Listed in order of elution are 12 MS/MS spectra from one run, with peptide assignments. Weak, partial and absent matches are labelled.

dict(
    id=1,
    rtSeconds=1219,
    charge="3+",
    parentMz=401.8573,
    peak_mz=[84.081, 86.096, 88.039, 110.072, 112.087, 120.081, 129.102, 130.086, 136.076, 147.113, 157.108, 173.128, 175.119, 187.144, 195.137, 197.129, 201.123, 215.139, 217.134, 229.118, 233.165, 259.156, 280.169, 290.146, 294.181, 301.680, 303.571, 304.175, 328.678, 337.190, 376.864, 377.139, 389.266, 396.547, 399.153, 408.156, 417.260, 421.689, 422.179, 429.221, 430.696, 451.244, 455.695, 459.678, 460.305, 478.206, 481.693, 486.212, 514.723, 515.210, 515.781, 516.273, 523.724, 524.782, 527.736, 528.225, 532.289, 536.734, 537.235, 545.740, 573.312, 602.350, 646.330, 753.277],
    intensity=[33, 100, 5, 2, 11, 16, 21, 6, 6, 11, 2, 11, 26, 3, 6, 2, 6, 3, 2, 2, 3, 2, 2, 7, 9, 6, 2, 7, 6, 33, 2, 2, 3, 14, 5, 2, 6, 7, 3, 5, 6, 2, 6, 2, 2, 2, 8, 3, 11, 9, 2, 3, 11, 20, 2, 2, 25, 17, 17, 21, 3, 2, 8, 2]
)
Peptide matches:
- ITEIKDGDFK, carrying a calcium ion in place of two protons (+37.947 Da) at an undetermined site (90%)
Observed mass: 1202.550 Da
Explained peaks: [(84.081, "imm(K-NH3)"), (86.096, "imm(L/I)"), (88.039, "imm(D)"), (120.081, "imm(F)"), (129.102, "y1-H2O+"), (130.086, "y1-NH3+"), (147.113, "y1+"), (187.144, "a2+"), (197.129, "b2-H2O+"), (215.139, "b2+"), (294.181, "y2+"), (421.689, "y7-H2O++"), (422.179, "y7-NH3++"), (430.696, "y7++"), (455.695, "b8++"), (486.212, "y8-H2O++"), (536.734, "y9-H2O++"), (537.235, "y9-H2O++ isotope"), (545.740, "y9++")]

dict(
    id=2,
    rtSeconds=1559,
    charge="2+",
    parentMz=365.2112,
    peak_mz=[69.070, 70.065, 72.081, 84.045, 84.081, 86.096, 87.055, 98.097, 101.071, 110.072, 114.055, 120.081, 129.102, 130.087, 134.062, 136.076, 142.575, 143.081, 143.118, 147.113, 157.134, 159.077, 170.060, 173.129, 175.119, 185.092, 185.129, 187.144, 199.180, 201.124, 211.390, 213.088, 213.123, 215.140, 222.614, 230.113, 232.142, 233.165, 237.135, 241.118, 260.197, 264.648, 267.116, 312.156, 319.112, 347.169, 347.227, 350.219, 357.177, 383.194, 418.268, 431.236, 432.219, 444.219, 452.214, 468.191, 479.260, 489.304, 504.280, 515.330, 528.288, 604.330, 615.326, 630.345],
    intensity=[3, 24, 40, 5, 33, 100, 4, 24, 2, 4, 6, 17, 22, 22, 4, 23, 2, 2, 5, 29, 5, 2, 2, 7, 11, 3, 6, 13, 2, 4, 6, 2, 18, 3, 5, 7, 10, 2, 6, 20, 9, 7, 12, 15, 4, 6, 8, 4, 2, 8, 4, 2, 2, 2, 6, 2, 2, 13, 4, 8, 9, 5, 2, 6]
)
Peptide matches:
- [Delta:H(2)C(2)]-VDAASLK (85%)
Precursor mass error: +1.4 ppm
Matched intensity: 61%
Bonds covered: 6 of 6
Observed mass: 728.408 Da
Order not shown by the fragments: none
Explained peaks: [(72.081, "imm(V)"), (84.081, "imm(K-NH3)"), (86.096, "imm(L/I)"), (98.097, "a1+"), (129.102, "y1-H2O+"), (130.087, "y1-NH3+"), (143.081, "AA internal"), (147.113, "y1+"), (159.077, "AS internal"), (201.124, "y4-NH3++"), (213.123, "a2+"), (230.113, "AAS internal"), (241.118, "b2+"), (260.197, "y2+"), (312.156, "b3+"), (347.227, "y3+"), (383.194, "b4+"), (418.268, "y4+"), (452.214, "b5-H2O+"), (489.304, "y5+"), (604.330, "y6+")]

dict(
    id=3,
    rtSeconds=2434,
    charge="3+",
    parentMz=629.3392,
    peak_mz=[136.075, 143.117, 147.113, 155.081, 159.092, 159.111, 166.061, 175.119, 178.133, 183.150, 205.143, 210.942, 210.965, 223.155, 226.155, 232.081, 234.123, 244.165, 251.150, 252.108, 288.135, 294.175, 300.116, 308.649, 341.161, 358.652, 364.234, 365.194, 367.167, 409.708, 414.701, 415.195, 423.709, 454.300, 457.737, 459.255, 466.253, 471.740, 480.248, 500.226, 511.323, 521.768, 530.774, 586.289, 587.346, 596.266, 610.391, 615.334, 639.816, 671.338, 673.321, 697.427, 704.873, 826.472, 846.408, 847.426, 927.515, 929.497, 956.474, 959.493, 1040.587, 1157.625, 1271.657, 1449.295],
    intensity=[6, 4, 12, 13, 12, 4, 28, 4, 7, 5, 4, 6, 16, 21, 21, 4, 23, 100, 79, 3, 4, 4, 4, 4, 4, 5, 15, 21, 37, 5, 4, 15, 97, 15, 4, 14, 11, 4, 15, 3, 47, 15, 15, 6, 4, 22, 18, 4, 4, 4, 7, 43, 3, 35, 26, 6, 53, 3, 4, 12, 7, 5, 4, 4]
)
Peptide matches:
- LHINHNN[Deamidated]LTESVGPLPK isolated at M+2 (70%)
- LHINHN[Deamidated]NLTESVGPLPK isolated at M+2 (15%)
Observed mass: 1884.996 Da (M+2 peak)
Explained peaks under the best match: [(147.113, "y1+"), (155.081, "GP internal"), (223.155, "a2+"), (226.155, "y2-H2O+"), (244.165, "y2+"), (251.150, "b2+"), (252.108, "NH internal"), (364.234, "b3+"), (365.194, "b6++"), (454.300, "y4+"), (511.323, "y5+"), (610.391, "y6+"), (615.334, "b5+"), (697.427, "y7+"), (826.472, "y8+"), (927.515, "y9+"), (1040.587, "y10+")]

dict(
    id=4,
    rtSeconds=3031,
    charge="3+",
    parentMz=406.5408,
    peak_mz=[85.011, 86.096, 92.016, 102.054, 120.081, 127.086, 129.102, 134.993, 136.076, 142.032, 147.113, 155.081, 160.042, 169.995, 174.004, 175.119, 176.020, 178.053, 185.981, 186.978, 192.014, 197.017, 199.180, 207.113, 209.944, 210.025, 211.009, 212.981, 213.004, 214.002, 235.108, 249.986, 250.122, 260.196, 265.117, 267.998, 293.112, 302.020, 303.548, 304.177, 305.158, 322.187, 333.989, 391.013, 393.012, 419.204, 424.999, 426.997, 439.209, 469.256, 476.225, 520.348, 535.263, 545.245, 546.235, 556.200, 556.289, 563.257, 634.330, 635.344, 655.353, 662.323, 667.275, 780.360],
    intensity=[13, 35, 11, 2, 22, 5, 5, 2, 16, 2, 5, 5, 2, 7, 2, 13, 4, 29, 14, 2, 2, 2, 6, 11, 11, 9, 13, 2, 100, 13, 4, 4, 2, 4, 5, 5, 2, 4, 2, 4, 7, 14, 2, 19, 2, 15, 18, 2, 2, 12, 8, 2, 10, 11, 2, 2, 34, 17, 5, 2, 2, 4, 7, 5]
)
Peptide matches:
- RFN[Deamidated]GSVSFFR (90%)
Precursor mass error: +1.4 ppm
Matched intensity: 30%
Bonds covered: 8 of 9
Observed mass: 1216.601 Da
Order not shown by the fragments: R1-F2
Explained peaks: [(120.081, "imm(F)"), (175.119, "y1+"), (304.177, "b2+"), (305.158, "y2-NH3+"), (322.187, "y2+"), (419.204, "b3+"), (469.256, "y3+"), (476.225, "b4+"), (535.263, "a5+"), (545.245, "b5-H2O+"), (546.235, "b5-NH3+"), (556.289, "y4+"), (563.257, "b5+"), (634.330, "a6+"), (655.353, "y5+"), (662.323, "b6+")]

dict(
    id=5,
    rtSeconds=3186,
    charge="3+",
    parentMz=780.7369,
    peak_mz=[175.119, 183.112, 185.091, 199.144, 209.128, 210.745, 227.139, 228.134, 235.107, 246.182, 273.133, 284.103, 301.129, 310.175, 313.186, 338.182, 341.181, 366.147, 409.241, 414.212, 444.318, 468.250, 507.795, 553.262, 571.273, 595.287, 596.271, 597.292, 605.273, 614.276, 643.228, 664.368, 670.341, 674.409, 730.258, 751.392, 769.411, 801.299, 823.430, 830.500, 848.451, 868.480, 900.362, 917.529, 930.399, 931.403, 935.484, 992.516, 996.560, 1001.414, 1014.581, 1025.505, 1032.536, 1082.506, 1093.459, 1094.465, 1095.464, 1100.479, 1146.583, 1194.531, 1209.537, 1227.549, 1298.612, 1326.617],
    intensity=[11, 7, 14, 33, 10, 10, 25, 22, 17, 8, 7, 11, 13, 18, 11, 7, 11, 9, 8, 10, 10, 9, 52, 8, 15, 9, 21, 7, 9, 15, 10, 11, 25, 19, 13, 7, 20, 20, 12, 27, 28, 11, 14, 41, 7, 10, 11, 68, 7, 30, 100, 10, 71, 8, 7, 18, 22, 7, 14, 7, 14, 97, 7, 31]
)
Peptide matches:
- [Delta:H(2)C(2)]-VTTVASHTSDSDVPSGVTEVVVK (35%)
Observed mass: 2339.189 Da
Explained peaks: [(185.091, "PS internal"), (199.144, "a2+"), (209.128, "b2-H2O+"), (227.139, "b2+"), (246.182, "y2+"), (310.175, "b3-H2O+"), (341.181, "VPSG internal"), (409.241, "b4-H2O+"), (444.318, "y4+"), (507.795, "y10++"), (571.273, "PSGVTE internal"), (605.273, "b12-H2O++"), (614.276, "b12++"), (674.409, "y6+"), (823.430, "b8+"), (830.500, "y8+"), (917.529, "y9+"), (1014.581, "y10+"), (1209.537, "b12-H2O+"), (1227.549, "b12+"), (1326.617, "b13+")]

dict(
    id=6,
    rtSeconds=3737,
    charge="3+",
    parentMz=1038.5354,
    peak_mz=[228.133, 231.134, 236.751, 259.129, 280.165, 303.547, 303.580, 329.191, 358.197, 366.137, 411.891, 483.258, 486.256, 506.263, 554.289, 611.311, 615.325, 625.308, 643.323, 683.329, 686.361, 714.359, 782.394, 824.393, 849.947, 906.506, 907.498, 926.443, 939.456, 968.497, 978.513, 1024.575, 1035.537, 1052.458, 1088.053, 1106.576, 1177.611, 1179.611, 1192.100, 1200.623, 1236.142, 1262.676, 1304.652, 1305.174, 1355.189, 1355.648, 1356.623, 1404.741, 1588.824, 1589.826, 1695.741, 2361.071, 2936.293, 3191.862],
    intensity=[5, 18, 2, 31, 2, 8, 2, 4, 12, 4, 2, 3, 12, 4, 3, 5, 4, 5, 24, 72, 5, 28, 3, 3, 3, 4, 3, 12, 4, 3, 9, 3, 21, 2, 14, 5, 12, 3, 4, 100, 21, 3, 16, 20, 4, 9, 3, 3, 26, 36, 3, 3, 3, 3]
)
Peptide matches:
- Q[Ammonia-loss]PPVTHAPQPLLPGSVRPLPC[Carbamidomethyl]GPQEAAC[Carbamidomethyl]R (40%)
Observed mass: 3112.584 Da
Explained peaks: [(506.263, "b5+"), (615.325, "a6+"), (625.308, "b6-H2O+"), (643.323, "b6+"), (686.361, "a7+"), (714.359, "b7+"), (926.443, "y17++"), (939.456, "b9+"), (1024.575, "b20-H2O++"), (1088.053, "y20++"), (1192.100, "y22-NH3++"), (1200.623, "y22++"), (1236.142, "y23++"), (1262.676, "b12+"), (1304.652, "y24++"), (1355.189, "y25++"), (1404.741, "y26++")]

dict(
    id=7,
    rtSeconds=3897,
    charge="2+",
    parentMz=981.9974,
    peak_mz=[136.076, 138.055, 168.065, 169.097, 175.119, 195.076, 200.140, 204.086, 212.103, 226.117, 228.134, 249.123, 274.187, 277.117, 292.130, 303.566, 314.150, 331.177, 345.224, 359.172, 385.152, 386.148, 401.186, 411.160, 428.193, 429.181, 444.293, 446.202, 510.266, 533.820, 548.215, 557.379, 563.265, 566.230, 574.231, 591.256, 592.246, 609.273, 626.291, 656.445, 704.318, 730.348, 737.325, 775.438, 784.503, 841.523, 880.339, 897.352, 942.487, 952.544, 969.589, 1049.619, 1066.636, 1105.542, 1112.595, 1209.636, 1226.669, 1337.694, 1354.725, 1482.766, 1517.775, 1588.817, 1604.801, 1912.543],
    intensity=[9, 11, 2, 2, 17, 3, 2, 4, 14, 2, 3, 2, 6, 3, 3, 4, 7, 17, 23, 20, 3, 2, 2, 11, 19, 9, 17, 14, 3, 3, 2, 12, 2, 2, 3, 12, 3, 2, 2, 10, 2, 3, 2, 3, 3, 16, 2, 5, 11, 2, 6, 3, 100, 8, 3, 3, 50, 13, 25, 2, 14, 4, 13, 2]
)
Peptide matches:
- [Delta:H(2)C(2)]-QGFSYQC[Carbamidomethyl]PQGQVIVAVR (85%)
Precursor mass error: +1.1 ppm
Matched intensity: 80%
Bonds covered: 15 of 16
Observed mass: 1961.980 Da
Order not shown by the fragments: Q1-G2
Explained peaks: [(136.076, "imm(Y)"), (175.119, "y1+"), (195.076, "b2-NH3+"), (200.140, "QV-CO internal"), (212.103, "b2+"), (226.117, "PQ internal"), (228.134, "QV internal"), (274.187, "y2+"), (292.130, "YQ internal"), (331.177, "a3+"), (345.224, "y3+"), (359.172, "b3+"), (386.148, "QC[Carbamidomethyl]P internal"), (428.193, "b4-H2O+"), (429.181, "b4-NH3+"), (444.293, "y4+"), (446.202, "b4+"), (510.266, "PQGQV internal"), (533.820, "y10++"), (557.379, "y5+"), (591.256, "b5-H2O+"), (592.246, "b5-NH3+"), (609.273, "b5+"), (656.445, "y6+"), (737.325, "b6+"), (784.503, "y7+"), (841.523, "y8+"), (880.339, "b7-NH3+"), (897.352, "b7+"), (969.589, "y9+"), (1049.619, "y10-NH3+"), (1066.636, "y10+"), (1209.636, "y11-NH3+"), (1226.669, "y11+"), (1337.694, "y12-NH3+"), (1354.725, "y12+"), (1517.775, "y13+")]

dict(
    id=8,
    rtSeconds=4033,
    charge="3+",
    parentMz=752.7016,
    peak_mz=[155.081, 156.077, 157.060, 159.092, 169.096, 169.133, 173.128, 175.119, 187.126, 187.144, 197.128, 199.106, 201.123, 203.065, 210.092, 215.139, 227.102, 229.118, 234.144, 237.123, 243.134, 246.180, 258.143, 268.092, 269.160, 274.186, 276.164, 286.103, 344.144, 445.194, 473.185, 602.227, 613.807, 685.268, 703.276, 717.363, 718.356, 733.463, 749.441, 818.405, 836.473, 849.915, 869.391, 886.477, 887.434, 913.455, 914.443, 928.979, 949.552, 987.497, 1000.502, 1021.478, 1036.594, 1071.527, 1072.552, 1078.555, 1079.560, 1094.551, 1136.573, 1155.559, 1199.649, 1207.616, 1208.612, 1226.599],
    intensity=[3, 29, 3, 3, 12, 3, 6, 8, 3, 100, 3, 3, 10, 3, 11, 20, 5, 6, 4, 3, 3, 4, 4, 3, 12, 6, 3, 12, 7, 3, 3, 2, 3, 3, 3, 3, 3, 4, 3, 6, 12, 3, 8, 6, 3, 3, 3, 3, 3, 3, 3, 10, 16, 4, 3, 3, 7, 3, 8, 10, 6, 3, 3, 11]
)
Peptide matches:
- TIDDLEETLASAKEENVEIH (90%)
Precursor mass error: +1.1 ppm
Matched intensity: 54%
Bonds covered: 8 of 19
Observed mass: 2255.083 Da
Order not shown by the fragments: T1-I2, E6-L9, S11-K13, E14-E18
Explained peaks: [(156.077, "y1+"), (187.144, "a2+"), (197.128, "b2-H2O+"), (201.123, "ID-CO internal"), (215.139, "b2+"), (229.118, "ID internal"), (243.134, "LE internal"), (258.143, "KE internal"), (269.160, "y2+"), (344.144, "IDD internal"), (445.194, "b4+"), (473.185, "DDLE internal"), (613.807, "y11++"), (849.915, "y15++"), (869.391, "y7+"), (1021.478, "y18++"), (1155.559, "y10+"), (1208.612, "y11-H2O+"), (1226.599, "y11+")]

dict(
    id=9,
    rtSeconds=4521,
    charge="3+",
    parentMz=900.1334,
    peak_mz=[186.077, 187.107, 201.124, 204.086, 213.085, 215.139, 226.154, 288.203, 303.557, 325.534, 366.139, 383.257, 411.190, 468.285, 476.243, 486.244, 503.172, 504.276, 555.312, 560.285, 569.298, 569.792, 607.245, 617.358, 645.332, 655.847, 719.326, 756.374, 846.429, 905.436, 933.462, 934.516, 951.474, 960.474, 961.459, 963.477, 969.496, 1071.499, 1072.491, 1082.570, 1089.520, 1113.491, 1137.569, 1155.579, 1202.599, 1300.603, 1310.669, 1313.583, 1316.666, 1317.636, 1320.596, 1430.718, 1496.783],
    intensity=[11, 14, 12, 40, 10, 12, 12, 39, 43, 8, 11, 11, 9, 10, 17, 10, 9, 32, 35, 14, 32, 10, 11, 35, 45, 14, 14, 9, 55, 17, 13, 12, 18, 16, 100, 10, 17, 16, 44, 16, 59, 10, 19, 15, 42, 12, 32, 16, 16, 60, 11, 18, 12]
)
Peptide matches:
- SVPKEISPDTTLLDLQN[Deamidated]NDISELR (85%)
Precursor mass error: +2.8 ppm
Matched intensity: 58%
Bonds covered: 11 of 23
Observed mass: 2697.378 Da
Order not shown by the fragments: S1-V2, P3-T11, N18-D19, S21-E22, L23-R24
Explained peaks: [(187.107, "b2+"), (201.124, "IS internal"), (213.085, "PD internal"), (215.139, "TL internal"), (226.154, "PK internal"), (288.203, "y2+"), (504.276, "y4+"), (555.312, "PKEIS internal"), (569.298, "b11-H2O++"), (617.358, "y5+"), (846.429, "y7+"), (961.459, "y8+"), (1071.499, "y9-H2O+"), (1072.491, "y9-NH3+"), (1089.520, "y9+"), (1137.569, "b11-H2O+"), (1155.579, "b11+"), (1202.599, "y10+"), (1300.603, "y11-NH3+"), (1317.636, "y11+"), (1430.718, "y12+"), (1496.783, "b14+")]

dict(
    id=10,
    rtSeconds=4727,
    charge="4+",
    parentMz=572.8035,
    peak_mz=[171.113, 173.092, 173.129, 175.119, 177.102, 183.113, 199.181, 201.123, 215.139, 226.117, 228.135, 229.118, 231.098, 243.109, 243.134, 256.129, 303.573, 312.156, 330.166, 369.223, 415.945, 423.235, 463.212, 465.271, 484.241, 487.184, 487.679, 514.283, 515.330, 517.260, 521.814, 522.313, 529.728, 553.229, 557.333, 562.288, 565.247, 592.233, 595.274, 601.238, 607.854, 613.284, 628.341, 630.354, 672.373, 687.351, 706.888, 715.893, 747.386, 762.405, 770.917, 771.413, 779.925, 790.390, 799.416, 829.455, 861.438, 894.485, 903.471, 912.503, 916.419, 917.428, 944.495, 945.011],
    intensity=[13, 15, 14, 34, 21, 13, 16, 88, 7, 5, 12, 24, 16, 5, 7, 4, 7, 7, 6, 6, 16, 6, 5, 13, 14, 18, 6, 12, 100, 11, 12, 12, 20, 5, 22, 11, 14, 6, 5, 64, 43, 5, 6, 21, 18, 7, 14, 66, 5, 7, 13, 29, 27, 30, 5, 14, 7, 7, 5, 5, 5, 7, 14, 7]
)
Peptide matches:
- DLTATEVQSETALLTW[Trp->Kynurenin]RPPR (85%)
Precursor mass error: +1.8 ppm
Matched intensity: 52%
Bonds covered: 13 of 19
Observed mass: 2287.185 Da
Order not shown by the fragments: D1-L2, T5-E6, L14-R17
Explained peaks: [(173.092, "TA internal"), (175.119, "y1+"), (201.123, "a2+"), (215.139, "LT internal"), (228.135, "VQ internal"), (229.118, "b2+"), (231.098, "TE internal"), (312.156, "b3-H2O+"), (330.166, "b3+"), (369.223, "y3+"), (465.271, "y7++"), (484.241, "b5-H2O+"), (521.814, "y8++"), (522.313, "y8++ isotope"), (557.333, "y9++"), (607.854, "y10++"), (613.284, "b6-H2O+"), (672.373, "y11++"), (687.351, "y18+++"), (706.888, "y12-H2O++"), (715.893, "y12++"), (770.917, "y13-H2O++"), (771.413, "y13-NH3++"), (779.925, "y13++"), (799.416, "y6-NH3+"), (829.455, "y14++"), (912.503, "y7-NH3+"), (944.495, "y16++")]

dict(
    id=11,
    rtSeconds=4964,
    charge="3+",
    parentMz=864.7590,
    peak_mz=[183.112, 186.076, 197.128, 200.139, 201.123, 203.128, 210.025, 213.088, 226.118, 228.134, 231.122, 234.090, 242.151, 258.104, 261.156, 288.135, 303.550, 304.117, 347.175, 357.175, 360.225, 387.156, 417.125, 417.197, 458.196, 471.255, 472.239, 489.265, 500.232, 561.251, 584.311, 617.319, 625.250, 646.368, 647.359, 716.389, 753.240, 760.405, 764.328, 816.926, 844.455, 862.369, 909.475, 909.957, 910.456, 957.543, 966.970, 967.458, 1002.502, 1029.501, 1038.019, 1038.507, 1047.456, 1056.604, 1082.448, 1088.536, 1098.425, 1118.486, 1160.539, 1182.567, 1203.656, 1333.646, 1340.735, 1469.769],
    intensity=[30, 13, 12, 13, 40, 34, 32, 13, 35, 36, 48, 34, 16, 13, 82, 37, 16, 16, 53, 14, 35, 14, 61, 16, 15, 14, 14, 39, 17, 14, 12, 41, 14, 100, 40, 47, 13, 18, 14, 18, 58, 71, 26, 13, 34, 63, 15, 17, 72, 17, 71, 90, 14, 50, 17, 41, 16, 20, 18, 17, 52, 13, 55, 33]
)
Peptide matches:
- LN[Deamidated]WTAADNAYEHFVIQVQEVNK isolated at M+2 (40%)
- LNWTAADNAYEHFVIQVQEVNK isolated at M+3 (35%)
- LNWTAADN[Deamidated]AYEHFVIQVQEVNK isolated at M+2 (15%)
The extra dalton could be deamidation or an isotope peak.
Observed mass: 2591.255 Da (M+2 peak)
Explained peaks under the best match: [(200.139, "QV-CO internal"), (201.123, "a2+"), (228.134, "QV internal"), (242.151, "IQ internal"), (261.156, "y2+"), (288.135, "WT internal"), (357.175, "VQE internal"), (360.225, "y3+"), (471.255, "y4-H2O+"), (472.239, "y4-NH3+"), (489.265, "y4+"), (617.319, "y5+"), (716.389, "y6+"), (816.926, "y13++"), (844.455, "y7+"), (909.475, "y15++"), (957.543, "y8+"), (966.970, "y16++"), (1002.502, "y17++"), (1029.501, "y18-NH3++"), (1038.019, "y18++"), (1056.604, "y9+"), (1088.536, "y19++"), (1203.656, "y10+"), (1340.735, "y11+"), (1469.769, "y12+")]

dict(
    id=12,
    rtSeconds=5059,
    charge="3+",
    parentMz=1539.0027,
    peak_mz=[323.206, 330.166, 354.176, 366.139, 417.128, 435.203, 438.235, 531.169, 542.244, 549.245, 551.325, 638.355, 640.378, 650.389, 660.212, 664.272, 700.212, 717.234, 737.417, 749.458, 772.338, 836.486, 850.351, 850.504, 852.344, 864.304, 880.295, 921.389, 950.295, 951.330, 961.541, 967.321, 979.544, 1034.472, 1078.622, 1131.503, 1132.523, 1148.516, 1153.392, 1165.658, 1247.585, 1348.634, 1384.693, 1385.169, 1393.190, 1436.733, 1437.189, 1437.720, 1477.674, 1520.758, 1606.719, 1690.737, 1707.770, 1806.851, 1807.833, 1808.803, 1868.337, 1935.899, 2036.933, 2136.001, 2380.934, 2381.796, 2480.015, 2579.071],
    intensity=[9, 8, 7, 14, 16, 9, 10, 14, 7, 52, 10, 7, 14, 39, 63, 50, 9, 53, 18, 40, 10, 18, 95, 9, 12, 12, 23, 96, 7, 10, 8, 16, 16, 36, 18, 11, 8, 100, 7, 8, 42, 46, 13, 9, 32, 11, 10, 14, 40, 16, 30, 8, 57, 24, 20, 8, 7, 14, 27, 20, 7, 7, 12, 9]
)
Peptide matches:
- C[Pyro-carbamidomethyl]IC[Carbamidomethyl]NEGYSGEDC[Carbamidomethyl]SEVSPPKDLVVTEVTEETVNLAWDNEMR (75%)
Observed mass: 4613.986 Da
Explained peaks: [(323.206, "PPK internal"), (330.166, "VTE internal"), (417.128, "b3+"), (435.203, "y3+"), (438.235, "PPKD internal"), (531.169, "b4+"), (549.245, "y4+"), (650.389, "PPKDLV internal"), (660.212, "b5+"), (664.272, "y5+"), (700.212, "b6-NH3+"), (717.234, "b6+"), (850.351, "y6+"), (880.295, "b7+"), (921.389, "y7+"), (950.295, "b8-NH3+"), (967.321, "b8+"), (1034.472, "y8+"), (1148.516, "y9+"), (1153.392, "b10+"), (1247.585, "y10+"), (1348.634, "y11+"), (1393.190, "y24++"), (1477.674, "y12+"), (1606.719, "y13+"), (1690.737, "y14-NH3+"), (1707.770, "y14+"), (2036.933, "y17+"), (2136.001, "y18+"), (2380.934, "b21+"), (2480.015, "b22+"), (2579.071, "b23+")]

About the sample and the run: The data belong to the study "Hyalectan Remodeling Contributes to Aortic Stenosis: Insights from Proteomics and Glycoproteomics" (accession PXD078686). Species sampled: Homo sapiens. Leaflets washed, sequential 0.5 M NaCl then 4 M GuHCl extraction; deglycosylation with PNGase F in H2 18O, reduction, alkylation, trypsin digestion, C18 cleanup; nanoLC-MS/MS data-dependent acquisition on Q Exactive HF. The sample: material: aortic valve leaflet; extract: 4 M guanidine hydrochloride extract (core matrisome), deglycosylated. Digestion protease: trypsin. Instrument: Q Exactive HF; fragmentation: HCD.